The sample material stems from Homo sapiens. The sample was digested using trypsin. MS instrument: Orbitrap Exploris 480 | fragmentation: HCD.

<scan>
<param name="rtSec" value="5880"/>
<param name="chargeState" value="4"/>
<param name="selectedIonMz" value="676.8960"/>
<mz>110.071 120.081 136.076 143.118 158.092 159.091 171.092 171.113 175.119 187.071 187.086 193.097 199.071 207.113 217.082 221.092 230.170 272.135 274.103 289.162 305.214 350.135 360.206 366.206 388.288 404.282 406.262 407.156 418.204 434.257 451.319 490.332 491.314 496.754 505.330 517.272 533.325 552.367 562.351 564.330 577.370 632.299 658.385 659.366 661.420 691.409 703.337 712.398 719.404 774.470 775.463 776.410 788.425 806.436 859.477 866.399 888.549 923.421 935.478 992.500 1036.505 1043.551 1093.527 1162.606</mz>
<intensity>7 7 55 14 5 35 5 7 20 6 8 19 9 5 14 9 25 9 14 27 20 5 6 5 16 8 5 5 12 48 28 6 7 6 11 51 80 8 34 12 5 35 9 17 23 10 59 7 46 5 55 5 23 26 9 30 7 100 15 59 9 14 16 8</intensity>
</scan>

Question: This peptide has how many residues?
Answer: Length: 17 residues.

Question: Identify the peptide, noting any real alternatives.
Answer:
  [+304.2071]-VSAVNIVGQGK[+304.2071]PSFC[+57.0215]TK[+304.2071], 99%

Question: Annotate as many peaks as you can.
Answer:
451.32,y1
552.37,y2
712.40,y3
1043.55,y6
404.28,b1
491.31,b2
562.35,b3
661.42,b4
775.46,b5
888.55,b6
120.08,imm. F
305.21,intact tag